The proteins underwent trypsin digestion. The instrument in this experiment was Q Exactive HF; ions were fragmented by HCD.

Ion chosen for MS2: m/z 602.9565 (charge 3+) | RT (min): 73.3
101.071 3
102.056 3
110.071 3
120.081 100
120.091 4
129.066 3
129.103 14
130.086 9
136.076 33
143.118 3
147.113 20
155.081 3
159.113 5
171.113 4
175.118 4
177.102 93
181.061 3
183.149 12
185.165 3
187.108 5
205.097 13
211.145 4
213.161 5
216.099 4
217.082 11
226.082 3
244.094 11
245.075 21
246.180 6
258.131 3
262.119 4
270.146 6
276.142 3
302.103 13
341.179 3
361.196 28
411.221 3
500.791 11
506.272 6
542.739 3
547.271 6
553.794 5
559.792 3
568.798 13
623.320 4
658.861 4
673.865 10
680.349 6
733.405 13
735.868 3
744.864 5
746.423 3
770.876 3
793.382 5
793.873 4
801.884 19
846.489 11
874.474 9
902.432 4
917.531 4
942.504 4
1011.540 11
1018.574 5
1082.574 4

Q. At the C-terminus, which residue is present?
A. Lysine (K).

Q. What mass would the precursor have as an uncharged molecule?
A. 1805.848 Da, i.e. (m/z − 1.00728) × 3.

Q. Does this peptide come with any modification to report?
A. No modification to report.

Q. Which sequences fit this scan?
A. GFNENYAHQMQQLVK 99%

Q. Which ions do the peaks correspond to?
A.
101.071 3 imm(Q)
102.056 3 imm(E)
110.071 3 imm(H)
120.081 100 imm(F)
120.091 4 unknown
129.066 3 unknown
129.103 14 y1-H2O
130.086 9 y1-NH3
136.076 33 imm(Y)
143.118 3 unknown
147.113 20 y1
155.081 3 unknown
159.113 5 unknown
171.113 4 unknown
175.118 4 unknown
177.102 93 a2
181.061 3 unknown
183.149 12 unknown
185.165 3 internal-LV-CO
187.108 5 unknown
205.097 13 b2
211.145 4 unknown
213.161 5 internal-LV
216.099 4 internal-NE-CO
217.082 11 unknown
226.082 3 internal-NE-H2O
244.094 11 internal-NE
245.075 21 unknown
246.180 6 y2
258.131 3 unknown
262.119 4 internal-FN
270.146 6 unknown
276.142 3 unknown
302.103 13 unknown
341.179 3 unknown
361.196 28 unknown
411.221 3 unknown
500.791 11 unknown
506.272 6 y8(2+)
542.739 3 unknown
547.271 6 unknown
553.794 5 unknown
559.792 3 unknown
568.798 13 unknown
623.320 4 y10(2+)
658.861 4 unknown
673.865 10 unknown
680.349 6 y11(2+)
733.405 13 unknown
735.868 3 y12-H2O(2+)
744.864 5 y12(2+)
746.423 3 y6
770.876 3 unknown
793.382 5 y13-NH3(2+)
793.873 4 unknown
801.884 19 y13(2+)
846.489 11 unknown
874.474 9 y7
902.432 4 unknown
917.531 4 unknown
942.504 4 unknown
1011.540 11 y8
1018.574 5 unknown
1082.574 4 y9